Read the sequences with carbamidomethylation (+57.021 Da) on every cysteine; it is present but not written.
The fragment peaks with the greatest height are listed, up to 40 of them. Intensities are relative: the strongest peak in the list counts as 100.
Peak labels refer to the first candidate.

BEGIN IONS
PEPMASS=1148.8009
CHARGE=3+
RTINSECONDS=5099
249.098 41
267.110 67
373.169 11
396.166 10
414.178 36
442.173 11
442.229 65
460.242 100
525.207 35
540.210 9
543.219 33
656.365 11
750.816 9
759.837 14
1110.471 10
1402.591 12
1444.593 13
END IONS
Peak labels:
460.242,y4
656.365,y6 +PV
1110.471,y10
267.110,b2 +EH
414.178,b3 +F
543.219,b4 +E
759.837,b13^2
442.229,y4-H2O
1402.591,y25-H3PO4^2
249.098,b2-H2O
396.166,b3-H2O
525.207,b4-H2O
Peptide call: EHFEPEDDHSPVVQTQEYS(+79.97)ASES(+79.97)PVPSEK
Reliability: very weak, 20%
Close rivals: EHFEPEDDHS(+79.97)PVVQTQEYSASES(+79.97)PVPSEK, very weak, 15%; EHFEPEDDHSPVVQTQEYSAS(+79.97)ES(+79.97)PVPSEK, very weak, 10%; EHFEPEDDHSPVVQTQEY(+79.97)SASES(+79.97)PVPSEK, very weak, 10%
Precursor neutral mass: 3443.381 Da

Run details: Species of origin: Caenorhabditis elegans. Sample conditions: material: whole animals, neuronal proteins labelled by TurboID; genotype: pan-neuronal pkc-1(A160E) gain of function; pan-neuronal TurboID; time: young adult; extract: streptavidin-enriched proteins, phosphopeptides. The digestion used trypsin. Fragment spectra were generated by HCD and measured on Q Exactive HF.